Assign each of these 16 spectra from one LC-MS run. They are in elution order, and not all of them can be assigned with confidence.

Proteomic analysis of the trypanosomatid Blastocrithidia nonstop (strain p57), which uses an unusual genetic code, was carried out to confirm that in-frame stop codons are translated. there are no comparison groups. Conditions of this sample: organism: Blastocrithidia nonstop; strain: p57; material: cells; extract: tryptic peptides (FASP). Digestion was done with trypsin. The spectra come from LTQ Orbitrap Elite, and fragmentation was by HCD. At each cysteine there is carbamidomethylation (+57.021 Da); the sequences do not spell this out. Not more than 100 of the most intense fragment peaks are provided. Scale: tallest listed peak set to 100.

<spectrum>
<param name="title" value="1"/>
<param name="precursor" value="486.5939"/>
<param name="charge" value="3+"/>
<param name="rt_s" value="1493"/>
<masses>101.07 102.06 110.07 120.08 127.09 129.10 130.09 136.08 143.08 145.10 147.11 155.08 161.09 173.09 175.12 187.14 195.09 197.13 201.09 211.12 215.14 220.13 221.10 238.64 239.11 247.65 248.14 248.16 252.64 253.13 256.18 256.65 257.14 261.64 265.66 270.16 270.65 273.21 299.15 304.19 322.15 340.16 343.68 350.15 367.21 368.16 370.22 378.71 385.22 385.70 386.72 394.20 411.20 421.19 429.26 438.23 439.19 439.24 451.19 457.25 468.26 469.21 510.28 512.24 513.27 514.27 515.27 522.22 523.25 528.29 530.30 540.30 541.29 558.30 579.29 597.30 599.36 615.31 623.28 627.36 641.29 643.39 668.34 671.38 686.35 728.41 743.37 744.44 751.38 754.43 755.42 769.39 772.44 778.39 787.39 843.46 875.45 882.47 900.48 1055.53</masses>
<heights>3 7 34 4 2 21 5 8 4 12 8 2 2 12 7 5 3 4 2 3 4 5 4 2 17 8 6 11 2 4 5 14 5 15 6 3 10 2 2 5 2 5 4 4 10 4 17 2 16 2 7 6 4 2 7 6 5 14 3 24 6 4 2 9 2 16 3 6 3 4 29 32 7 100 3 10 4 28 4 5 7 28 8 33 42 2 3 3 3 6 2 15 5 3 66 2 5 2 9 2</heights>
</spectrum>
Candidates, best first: not identified

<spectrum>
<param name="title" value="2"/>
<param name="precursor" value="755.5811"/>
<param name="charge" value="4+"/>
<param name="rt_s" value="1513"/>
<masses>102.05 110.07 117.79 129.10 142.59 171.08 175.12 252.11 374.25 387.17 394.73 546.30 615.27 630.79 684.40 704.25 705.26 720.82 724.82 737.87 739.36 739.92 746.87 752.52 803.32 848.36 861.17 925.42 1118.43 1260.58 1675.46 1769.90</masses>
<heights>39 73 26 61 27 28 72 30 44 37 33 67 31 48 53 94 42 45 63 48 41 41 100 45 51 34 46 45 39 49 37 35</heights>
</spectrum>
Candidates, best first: no reliable match

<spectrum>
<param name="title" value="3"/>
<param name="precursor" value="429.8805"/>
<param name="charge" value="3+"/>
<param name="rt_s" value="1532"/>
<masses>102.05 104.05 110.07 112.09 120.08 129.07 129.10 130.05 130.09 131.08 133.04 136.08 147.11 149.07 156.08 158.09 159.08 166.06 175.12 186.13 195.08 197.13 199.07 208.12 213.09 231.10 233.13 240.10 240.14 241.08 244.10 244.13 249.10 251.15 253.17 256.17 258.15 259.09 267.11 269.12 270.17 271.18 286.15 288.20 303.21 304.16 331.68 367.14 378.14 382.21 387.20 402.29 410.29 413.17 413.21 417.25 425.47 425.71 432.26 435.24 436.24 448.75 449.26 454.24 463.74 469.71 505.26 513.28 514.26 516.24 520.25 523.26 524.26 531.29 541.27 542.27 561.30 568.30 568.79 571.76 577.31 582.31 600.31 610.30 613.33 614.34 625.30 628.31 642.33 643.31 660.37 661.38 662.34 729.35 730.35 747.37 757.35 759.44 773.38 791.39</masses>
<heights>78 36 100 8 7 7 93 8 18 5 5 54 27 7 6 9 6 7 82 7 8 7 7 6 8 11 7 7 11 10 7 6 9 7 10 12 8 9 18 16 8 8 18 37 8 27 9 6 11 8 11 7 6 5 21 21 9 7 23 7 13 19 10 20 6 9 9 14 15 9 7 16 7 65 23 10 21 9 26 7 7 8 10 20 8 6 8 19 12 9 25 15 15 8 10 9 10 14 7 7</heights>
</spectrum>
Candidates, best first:
* ERPASSENEIR: 99%
Peak assignments: 175.12 y1, 288.20 y2, 417.25 y3, 531.29 y4, 747.37 y6, 286.15 b2, 454.24 b4, 541.27 b5, 628.31 b6, 757.35 b7, 158.09 y1-NH3, 271.18 y2-NH3, 513.28 y4-H2O, 514.26 y4-NH3, 642.33 y5-H2O, 643.31 y5-NH3, 729.35 y6-H2O, 730.35 y6-NH3, 269.12 b2-NH3, 436.24 b4-H2O, 523.26 b5-H2O, 610.30 b6-H2O, 102.05 a1, 600.31 a6, 112.09 imm. R-NH3

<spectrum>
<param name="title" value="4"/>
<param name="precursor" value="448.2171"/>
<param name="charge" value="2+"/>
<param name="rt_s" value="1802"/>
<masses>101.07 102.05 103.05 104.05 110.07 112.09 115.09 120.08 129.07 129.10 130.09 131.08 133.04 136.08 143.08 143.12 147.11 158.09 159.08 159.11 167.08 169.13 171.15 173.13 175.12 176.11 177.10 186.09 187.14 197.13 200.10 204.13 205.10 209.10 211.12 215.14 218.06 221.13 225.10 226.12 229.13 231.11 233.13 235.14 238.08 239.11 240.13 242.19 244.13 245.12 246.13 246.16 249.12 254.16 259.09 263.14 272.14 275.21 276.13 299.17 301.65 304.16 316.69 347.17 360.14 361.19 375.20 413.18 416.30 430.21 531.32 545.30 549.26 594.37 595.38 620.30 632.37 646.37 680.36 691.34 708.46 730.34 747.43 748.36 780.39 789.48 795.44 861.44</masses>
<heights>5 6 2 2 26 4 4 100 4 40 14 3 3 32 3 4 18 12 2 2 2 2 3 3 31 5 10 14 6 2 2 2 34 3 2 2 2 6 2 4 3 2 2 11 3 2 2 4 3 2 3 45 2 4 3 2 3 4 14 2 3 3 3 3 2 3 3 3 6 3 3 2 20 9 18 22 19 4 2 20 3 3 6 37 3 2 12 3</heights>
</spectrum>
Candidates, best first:
* FGAATSDAR: 98%
Peak assignments: 175.12 y1, 246.16 y2, 361.19 y3, 549.26 y5, 620.30 y6, 691.34 y7, 748.36 y8, 205.10 b2, 276.13 b3, 158.09 y1-NH3, 229.13 y2-NH3, 301.65 y6-H2O++, 730.34 y8-H2O, 430.21 b5-H2O, 177.10 a2, 101.07 int. GA-CO, 115.09 int. AA-CO, 129.07 int. GA, 143.08 int. AA, 200.10 int. GAA, 226.12 int. AAT-H2O, 244.13 int. AAT, 112.09 imm. R-NH3, 120.08 imm. F

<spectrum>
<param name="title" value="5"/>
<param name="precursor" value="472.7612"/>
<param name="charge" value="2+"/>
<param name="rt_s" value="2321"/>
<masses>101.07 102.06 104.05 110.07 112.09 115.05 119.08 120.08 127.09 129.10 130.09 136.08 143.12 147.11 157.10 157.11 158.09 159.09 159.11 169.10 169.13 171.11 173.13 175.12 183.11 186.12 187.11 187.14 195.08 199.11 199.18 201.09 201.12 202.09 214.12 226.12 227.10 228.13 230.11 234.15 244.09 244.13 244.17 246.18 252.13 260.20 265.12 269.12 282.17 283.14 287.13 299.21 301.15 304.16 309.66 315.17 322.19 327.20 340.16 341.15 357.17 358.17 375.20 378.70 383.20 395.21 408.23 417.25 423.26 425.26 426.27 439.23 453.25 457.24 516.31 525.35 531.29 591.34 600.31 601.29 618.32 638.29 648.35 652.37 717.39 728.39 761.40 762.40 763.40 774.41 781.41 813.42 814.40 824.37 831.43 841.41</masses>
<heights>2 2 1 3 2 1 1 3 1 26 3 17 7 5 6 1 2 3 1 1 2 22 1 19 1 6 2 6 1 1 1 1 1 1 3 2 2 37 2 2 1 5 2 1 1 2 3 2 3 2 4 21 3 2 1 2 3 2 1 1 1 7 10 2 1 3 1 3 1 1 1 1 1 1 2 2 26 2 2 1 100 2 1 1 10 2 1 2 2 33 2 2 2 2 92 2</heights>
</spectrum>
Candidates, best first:
* INVSLNER: 90%
Peak assignments: 175.12 y1, 304.16 y2, 531.29 y4, 618.32 y5, 309.66 y5++, 717.39 y6, 831.43 y7, 228.13 b2, 327.20 b3, 157.11 y1-H2O, 158.09 y1-NH3, 287.13 y2-NH3, 600.31 y5-H2O, 601.29 y5-NH3, 301.15 y5-NH3++, 813.42 y7-H2O, 814.40 y7-NH3, 299.21 a3, 159.11 int. VS-CO, 169.10 int. VS-H2O, 173.13 int. SL-CO, 183.11 int. SL-H2O, 186.12 int. NV-CO, 187.11 int. VS, 201.12 int. SL, 214.12 int. NV, 244.09 int. NE, 315.17 int. SLN, 102.06 imm. E, 112.09 imm. R-NH3

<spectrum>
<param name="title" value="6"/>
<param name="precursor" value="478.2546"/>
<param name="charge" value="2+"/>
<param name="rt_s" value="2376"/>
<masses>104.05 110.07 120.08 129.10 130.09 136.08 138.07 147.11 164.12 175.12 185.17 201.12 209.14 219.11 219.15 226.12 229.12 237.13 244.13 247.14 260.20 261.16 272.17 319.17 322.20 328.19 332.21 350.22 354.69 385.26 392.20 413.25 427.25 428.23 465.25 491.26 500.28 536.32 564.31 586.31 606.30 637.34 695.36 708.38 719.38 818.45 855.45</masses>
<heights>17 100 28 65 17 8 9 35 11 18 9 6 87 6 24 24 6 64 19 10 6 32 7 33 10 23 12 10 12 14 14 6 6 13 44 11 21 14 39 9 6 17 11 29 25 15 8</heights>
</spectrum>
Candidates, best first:
* HVDIMVNK: 40%
* HVIDMVNK: 30%
* another sequence or form: 30%
These differ by one swap of neighbours.
Peak assignments, taking the likeliest candidate: 147.11 y1, 261.16 y2, 491.26 y4, 719.38 y6, 818.45 y7, 237.13 b2, 465.25 b4, 695.36 b6, 129.10 y1-H2O, 130.09 y1-NH3, 244.13 y2-NH3, 209.14 a2, 201.12 int. DI-CO, 229.12 int. DI, 328.19 int. VDI, 104.05 imm. M, 110.07 imm. H

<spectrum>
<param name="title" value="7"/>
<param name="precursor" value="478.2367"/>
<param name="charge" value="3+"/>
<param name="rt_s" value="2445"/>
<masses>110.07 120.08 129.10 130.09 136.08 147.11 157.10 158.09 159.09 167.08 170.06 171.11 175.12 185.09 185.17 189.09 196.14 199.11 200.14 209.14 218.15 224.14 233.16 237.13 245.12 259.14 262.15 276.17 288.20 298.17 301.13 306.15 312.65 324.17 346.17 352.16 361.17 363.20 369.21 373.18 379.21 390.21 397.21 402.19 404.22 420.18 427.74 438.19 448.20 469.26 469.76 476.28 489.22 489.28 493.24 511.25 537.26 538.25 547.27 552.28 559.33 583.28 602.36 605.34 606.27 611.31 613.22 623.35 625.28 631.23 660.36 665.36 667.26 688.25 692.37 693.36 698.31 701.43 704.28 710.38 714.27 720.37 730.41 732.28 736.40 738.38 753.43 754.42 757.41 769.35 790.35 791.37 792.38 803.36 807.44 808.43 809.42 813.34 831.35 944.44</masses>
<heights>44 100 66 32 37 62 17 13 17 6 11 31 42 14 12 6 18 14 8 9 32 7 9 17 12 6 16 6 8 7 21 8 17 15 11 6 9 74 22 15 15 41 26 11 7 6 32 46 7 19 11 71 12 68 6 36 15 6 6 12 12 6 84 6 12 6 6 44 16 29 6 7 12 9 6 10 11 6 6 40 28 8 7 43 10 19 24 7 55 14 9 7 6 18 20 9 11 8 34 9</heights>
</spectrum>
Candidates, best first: unknown

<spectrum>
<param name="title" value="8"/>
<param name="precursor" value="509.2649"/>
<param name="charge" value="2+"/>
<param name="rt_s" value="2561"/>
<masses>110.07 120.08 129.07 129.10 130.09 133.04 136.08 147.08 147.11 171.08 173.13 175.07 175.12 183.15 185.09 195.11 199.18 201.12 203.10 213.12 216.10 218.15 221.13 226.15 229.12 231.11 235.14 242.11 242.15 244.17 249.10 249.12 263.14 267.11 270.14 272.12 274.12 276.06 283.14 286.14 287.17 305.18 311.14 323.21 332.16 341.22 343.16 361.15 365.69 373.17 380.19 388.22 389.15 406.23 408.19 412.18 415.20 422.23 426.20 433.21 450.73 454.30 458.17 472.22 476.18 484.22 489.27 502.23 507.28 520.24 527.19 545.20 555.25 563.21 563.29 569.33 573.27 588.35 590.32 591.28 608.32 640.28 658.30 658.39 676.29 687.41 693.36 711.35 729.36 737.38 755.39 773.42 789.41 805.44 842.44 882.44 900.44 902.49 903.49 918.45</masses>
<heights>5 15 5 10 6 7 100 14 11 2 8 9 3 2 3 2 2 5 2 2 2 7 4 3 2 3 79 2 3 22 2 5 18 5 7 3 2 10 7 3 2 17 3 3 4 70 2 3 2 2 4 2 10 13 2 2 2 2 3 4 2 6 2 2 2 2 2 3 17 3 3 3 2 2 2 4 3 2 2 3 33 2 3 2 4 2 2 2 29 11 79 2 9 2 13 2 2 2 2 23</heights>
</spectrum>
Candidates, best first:
* VYFTTTSAK: 99%
Peak assignments: 147.11 y1, 218.15 y2, 305.18 y3, 406.23 y4, 507.28 y5, 608.32 y6, 755.39 y7, 918.45 y8, 263.14 b2, 129.10 y1-H2O, 130.09 y1-NH3, 201.12 y2-NH3, 287.17 y3-H2O, 388.22 y4-H2O, 489.27 y5-H2O, 590.32 y6-H2O, 737.38 y7-H2O, 900.44 y8-H2O, 450.73 y8-H2O++, 235.14 a2, 185.09 int. TT-H2O, 203.10 int. TT, 221.13 int. FT-CO, 231.11 int. FT-H2O, 249.12 int. FT, 283.14 int. YF-CO, 311.14 int. YF, 412.18 int. YFT, 120.08 imm. F, 136.08 imm. Y
Probably co-isolated: SSICDIPPK, charge 2, m/z 508.76; its peaks: 175.07 b2, 244.17 y2, 341.22 y3, 454.30 y4, 563.21 b5, 569.33 y5, 676.29 b6, 729.36 y6, 842.44 y7

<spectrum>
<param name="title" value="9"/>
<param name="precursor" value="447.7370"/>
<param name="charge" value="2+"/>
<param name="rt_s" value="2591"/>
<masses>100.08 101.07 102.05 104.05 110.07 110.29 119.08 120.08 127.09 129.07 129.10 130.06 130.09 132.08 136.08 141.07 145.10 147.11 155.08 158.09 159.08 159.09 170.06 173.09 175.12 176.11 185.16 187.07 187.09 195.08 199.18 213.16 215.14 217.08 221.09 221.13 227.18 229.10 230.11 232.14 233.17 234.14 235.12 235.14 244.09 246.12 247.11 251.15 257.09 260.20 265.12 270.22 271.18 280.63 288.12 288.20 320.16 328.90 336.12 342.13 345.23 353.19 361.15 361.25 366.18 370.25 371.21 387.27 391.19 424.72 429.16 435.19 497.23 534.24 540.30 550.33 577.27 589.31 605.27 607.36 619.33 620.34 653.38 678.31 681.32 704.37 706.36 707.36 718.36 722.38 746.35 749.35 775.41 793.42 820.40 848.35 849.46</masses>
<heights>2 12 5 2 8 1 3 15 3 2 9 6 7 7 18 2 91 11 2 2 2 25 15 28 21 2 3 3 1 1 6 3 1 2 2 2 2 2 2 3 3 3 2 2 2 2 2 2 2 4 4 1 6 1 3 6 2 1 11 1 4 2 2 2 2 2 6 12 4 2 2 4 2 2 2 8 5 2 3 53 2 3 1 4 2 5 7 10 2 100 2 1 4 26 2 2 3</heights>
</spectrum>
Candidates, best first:
* TADGYVLR: 99%
Peak assignments: 175.12 y1, 288.20 y2, 387.27 y3, 550.33 y4, 607.36 y5, 722.38 y6, 793.42 y7, 173.09 b2, 288.12 b3, 158.09 y1-NH3, 271.18 y2-NH3, 370.25 y3-NH3, 704.37 y6-H2O, 775.41 y7-H2O, 155.08 b2-H2O, 145.10 a2, 159.08 int. AD-CO, 185.16 int. VL-CO, 187.07 int. AD, 213.16 int. VL, 221.09 int. GY, 244.09 int. ADG, 320.16 int. GYV, 336.12 int. DGY, 435.19 int. DGYV, 136.08 imm. Y

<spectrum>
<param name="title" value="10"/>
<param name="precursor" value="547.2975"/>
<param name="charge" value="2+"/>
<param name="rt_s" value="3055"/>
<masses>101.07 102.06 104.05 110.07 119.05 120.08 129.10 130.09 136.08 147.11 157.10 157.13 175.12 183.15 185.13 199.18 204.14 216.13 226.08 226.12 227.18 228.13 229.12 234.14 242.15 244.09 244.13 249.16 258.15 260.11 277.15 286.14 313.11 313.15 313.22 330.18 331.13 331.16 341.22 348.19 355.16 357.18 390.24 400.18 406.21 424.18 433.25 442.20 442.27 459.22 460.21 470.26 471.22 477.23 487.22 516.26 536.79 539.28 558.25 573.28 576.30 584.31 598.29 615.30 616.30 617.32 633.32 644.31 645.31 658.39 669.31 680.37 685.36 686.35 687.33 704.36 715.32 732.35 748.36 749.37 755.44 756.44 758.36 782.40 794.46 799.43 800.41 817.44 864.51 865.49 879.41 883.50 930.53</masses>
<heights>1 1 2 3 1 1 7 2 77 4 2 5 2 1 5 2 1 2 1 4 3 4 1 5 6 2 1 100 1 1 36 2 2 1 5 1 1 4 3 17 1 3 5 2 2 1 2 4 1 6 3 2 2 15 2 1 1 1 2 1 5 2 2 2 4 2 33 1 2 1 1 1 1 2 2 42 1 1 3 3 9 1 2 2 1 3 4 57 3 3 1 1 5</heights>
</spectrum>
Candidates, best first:
* YILENLNSK: 98%
Peak assignments: 147.11 y1, 234.14 y2, 348.19 y3, 704.36 y6, 817.44 y7, 930.53 y8, 277.15 b2, 390.24 b3, 633.32 b5, 129.10 y1-H2O, 130.09 y1-NH3, 216.13 y2-H2O, 330.18 y3-H2O, 331.16 y3-NH3, 686.35 y6-H2O, 687.33 y6-NH3, 799.43 y7-H2O, 800.41 y7-NH3, 616.30 b5-NH3, 249.16 a2, 199.18 int. IL-CO, 226.08 int. EN-H2O, 227.18 int. IL, 228.13 int. NL, 244.09 int. EN, 357.18 int. LEN, 470.26 int. ILEN, 471.22 int. ENLN, 102.06 imm. E, 136.08 imm. Y
Probably co-isolated: RPFDGANMNEVMQK, charge 3, m/z 546.26; its peaks: 406.21 y3, 573.28 b5, 644.31 b6, 758.36 b7, 879.41 y7

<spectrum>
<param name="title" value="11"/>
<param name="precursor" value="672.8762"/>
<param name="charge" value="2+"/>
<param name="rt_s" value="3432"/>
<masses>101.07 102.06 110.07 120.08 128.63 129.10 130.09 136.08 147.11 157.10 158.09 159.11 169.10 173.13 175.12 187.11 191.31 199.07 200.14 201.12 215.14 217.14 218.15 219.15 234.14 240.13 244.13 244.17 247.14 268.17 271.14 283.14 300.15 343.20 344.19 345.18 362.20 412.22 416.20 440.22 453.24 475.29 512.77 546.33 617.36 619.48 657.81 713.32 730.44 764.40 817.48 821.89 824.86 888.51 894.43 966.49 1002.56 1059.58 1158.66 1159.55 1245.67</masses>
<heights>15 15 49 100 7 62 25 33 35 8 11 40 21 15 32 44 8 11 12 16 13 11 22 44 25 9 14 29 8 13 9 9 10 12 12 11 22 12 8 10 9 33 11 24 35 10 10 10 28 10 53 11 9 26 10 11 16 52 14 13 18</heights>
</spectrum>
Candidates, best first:
* VSVGNATLAALNSK: 98%
Peak assignments: 147.11 y1, 234.14 y2, 817.48 y8, 888.51 y9, 1002.56 y10, 1059.58 y11, 1245.67 y13, 187.11 b2, 343.20 b4, 129.10 y1-H2O, 130.09 y1-NH3, 169.10 b2-H2O, 268.17 b3-H2O, 440.22 b5-NH3, 159.11 a2, 244.13 int. SVG, 271.14 int. VGN

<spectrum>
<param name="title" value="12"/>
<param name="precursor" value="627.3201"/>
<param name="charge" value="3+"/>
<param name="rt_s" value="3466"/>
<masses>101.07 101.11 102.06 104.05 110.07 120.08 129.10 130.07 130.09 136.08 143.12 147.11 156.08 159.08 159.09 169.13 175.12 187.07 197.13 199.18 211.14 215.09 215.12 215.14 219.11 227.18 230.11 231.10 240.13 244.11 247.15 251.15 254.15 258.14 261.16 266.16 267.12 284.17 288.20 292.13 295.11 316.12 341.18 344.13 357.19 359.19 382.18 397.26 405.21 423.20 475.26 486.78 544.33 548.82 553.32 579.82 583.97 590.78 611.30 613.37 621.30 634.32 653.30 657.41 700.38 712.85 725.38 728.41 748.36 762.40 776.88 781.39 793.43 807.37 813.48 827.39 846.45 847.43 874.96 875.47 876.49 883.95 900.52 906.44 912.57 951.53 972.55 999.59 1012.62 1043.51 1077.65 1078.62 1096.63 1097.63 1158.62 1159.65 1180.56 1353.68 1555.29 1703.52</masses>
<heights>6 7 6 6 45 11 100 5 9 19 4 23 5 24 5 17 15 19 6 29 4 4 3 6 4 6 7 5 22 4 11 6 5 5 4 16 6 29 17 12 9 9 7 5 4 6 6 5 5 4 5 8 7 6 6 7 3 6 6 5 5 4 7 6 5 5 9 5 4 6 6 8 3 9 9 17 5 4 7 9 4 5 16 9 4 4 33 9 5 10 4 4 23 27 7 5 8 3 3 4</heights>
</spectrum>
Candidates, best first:
* IITQMLHHVADLSCNK: 99%
Peak assignments: 147.11 y1, 261.16 y2, 621.30 y5, 807.37 y7, 906.44 y8, 1043.51 y9, 1180.56 y10, 590.78 y10++, 712.85 y12++, 776.88 y13++, 827.39 y14++, 883.95 y15++, 227.18 b2, 129.10 y1-H2O, 130.09 y1-NH3, 199.18 a2, 101.07 imm. Q, 101.11 imm. K, 104.05 imm. M, 110.07 imm. H

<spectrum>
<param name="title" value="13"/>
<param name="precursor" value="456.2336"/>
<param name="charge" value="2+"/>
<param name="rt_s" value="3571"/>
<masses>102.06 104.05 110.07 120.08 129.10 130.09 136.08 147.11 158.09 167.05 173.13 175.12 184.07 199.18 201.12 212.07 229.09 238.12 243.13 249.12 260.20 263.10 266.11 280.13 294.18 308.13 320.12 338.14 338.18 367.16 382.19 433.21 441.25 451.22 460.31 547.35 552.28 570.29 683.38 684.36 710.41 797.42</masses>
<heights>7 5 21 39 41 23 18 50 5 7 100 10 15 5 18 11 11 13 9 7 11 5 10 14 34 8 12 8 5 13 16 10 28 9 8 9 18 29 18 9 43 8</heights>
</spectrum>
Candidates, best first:
* NNLEFFK: 98%
Peak assignments: 147.11 y1, 294.18 y2, 441.25 y3, 570.29 y4, 683.38 y5, 797.42 y6, 229.09 b2, 129.10 y1-H2O, 130.09 y1-NH3, 552.28 y4-H2O, 212.07 b2-NH3, 102.06 imm. E, 120.08 imm. F

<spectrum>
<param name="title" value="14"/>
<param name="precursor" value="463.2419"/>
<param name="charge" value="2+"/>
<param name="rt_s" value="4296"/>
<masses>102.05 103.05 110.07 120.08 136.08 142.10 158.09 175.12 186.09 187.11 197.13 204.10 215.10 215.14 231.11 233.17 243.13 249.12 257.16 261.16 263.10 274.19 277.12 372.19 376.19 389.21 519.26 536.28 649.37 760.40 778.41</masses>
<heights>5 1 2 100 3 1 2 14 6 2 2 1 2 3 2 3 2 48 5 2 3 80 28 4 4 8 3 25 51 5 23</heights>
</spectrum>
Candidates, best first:
* FEIFDVR: 95%
Peak assignments: 175.12 y1, 274.19 y2, 389.21 y3, 536.28 y4, 649.37 y5, 778.41 y6, 277.12 b2, 158.09 y1-NH3, 257.16 y2-NH3, 760.40 y6-H2O, 372.19 b3-H2O, 519.26 b4-H2O, 249.12 a2, 187.11 int. DV-CO, 215.10 int. DV, 215.14 int. EI-CO, 233.17 int. IF-CO, 243.13 int. EI, 261.16 int. IF, 263.10 int. FD, 376.19 int. IFD, 102.05 imm. E, 120.08 imm. F

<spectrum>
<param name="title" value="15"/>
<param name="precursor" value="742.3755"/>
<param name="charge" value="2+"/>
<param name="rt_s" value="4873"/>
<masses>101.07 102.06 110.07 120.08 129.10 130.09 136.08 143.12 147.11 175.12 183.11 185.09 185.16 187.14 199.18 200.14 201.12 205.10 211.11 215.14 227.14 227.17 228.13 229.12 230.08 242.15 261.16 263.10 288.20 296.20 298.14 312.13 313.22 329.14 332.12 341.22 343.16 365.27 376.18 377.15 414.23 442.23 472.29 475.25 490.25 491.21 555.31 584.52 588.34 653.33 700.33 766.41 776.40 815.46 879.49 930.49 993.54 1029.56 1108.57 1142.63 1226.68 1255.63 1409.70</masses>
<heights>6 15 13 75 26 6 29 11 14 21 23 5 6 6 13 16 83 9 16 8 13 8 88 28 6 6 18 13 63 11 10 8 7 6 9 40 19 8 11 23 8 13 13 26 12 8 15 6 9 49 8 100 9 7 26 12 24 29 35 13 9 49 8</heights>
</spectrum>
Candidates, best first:
* EVFDNILYSDLR: 99%
Peak assignments: 175.12 y1, 288.20 y2, 490.25 y4, 653.33 y5, 766.41 y6, 879.49 y7, 993.54 y8, 1108.57 y9, 1255.63 y10, 229.12 b2, 376.18 b3, 491.21 b4, 211.11 b2-H2O, 700.33 b6-H2O, 102.06 a1, 201.12 a2, 199.18 int. IL-CO, 200.14 int. NI-CO, 227.17 int. IL, 228.13 int. NI, 230.08 int. DN, 263.10 int. FD, 341.22 int. NIL, 343.16 int. DNI, 377.15 int. FDN, 120.08 imm. F, 136.08 imm. Y

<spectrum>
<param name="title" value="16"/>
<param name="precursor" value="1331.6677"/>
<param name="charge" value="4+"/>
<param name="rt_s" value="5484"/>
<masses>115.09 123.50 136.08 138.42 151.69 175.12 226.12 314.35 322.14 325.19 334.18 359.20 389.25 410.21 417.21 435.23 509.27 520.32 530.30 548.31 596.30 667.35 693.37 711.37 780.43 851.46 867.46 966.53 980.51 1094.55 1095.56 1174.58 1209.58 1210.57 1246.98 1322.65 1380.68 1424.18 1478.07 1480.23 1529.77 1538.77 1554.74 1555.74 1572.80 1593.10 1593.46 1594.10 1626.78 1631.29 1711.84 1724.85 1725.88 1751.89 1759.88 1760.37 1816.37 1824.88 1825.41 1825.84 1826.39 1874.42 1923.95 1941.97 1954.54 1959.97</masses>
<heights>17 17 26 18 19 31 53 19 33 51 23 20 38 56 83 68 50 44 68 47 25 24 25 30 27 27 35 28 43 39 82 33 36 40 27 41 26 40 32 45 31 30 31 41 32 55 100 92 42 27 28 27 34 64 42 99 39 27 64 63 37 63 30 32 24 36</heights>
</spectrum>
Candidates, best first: unassigned